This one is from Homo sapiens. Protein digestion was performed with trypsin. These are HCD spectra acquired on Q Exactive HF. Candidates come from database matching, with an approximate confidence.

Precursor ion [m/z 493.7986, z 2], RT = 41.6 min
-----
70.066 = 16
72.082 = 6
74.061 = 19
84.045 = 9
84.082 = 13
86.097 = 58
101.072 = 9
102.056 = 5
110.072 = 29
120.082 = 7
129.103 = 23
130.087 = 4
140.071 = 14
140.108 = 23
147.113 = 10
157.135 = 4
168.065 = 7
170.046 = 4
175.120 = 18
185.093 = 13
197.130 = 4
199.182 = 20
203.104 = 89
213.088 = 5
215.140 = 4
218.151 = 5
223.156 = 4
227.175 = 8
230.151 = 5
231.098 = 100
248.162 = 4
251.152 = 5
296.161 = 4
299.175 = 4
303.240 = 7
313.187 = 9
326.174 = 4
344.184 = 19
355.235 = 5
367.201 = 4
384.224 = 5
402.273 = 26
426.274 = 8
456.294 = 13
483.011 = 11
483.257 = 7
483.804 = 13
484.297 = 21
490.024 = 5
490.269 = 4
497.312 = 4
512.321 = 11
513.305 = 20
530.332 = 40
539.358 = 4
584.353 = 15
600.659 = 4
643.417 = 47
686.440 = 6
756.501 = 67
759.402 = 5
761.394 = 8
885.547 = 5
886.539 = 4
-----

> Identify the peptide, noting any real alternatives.
TELIQK(+56.03)AK (prob. 90%)

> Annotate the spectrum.
231.098 [b2]; 203.104 [a2]; 756.501 [y6]; 86.097 [immonium L/I]; 643.417 [y5]; 530.332 [y4]; 402.273 [y3]; 129.103 [y1-H2O]; 513.305 [y4-NH3]; 199.182 [int LI-CO]; 344.184 [b3]; 74.061 [a1]; 84.082 [immonium K-NH3]; 512.321 [y4-H2O]; 147.113 [y1]; 313.187 [int QK(+56.03)]; 101.072 [immonium Q]; 84.045 [immonium E-H2O]; 227.175 [int LI]; 426.274 [int IQK(+56.03)]; 218.151 [y2]; 355.235 [int LIQ]; 384.224 [int QK(+56.03)A]; 102.056 [immonium E]; 213.088 [b2-H2O]; 885.547 [y7]; 326.174 [b3-H2O]; 130.087 [y1-NH3]; 539.358 [int LIQK(+56.03)]; 497.312 [int IQK(+56.03)A]

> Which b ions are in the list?
b2 and b3.

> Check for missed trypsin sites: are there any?
Zero missed sites.

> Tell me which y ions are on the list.
y1, y2, y3, y4, y5, y6 and y7.

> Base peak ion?
m/z 231.098 is identified as b2, representing the first 2 residues (TE), charge 1+.